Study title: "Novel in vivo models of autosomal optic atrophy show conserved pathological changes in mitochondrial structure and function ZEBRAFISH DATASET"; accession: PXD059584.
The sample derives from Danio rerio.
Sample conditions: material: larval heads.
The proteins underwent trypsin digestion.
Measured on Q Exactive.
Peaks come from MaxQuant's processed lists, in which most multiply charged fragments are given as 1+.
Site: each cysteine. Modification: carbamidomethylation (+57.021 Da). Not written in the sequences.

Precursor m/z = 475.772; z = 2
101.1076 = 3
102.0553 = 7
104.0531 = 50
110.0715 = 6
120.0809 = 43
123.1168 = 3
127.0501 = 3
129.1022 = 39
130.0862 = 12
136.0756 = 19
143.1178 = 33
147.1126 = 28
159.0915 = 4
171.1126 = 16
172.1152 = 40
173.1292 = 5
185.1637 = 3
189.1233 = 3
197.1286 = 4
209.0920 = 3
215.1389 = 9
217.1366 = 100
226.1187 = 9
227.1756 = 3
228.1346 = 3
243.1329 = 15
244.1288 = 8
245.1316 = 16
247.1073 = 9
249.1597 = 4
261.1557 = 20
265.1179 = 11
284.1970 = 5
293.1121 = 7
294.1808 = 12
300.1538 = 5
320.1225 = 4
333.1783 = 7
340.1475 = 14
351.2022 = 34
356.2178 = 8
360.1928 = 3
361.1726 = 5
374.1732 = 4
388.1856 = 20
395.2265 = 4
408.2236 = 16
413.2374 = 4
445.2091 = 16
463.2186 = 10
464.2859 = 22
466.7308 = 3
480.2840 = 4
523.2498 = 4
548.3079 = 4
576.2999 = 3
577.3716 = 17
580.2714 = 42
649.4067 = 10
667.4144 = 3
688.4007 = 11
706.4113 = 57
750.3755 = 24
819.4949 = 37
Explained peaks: 101.1076 Imm-K, 102.0553 Imm-E, 104.0531 Imm-M, 120.0809 Imm-F, 129.1022 y1-H2O, 130.0862 y1-NH3, 143.1178 int. LG-CO, 147.1126 y1, 171.1126 int. LG, 215.1389 int. LE-CO, 217.1366 a2, 227.1756 int. LL, 243.1329 int. LE, 245.1316 b2, 284.1970 int. LLG, 294.1808 y2, 351.2022 y3, 356.2178 int. LEL, 374.1732 b3, 413.2374 int. ELLG, 464.2859 y4, 577.3716 y5, 688.4007 y6-H2O, 706.4113 y6, 819.4949 y7
Leading candidate: MLELLGFK
Reliability: 99%
PTMs: none | Chemical formula: C45H75N9O11S | Monoisotopic mass: 949.5307 Da | Matched intensity: 62% | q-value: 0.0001 | Protein match: Double-stranded RNA-binding protein Staufen homolog 1 isoform X1 (stau1, A0AC58JQK6) | Protein's organism: Danio rerio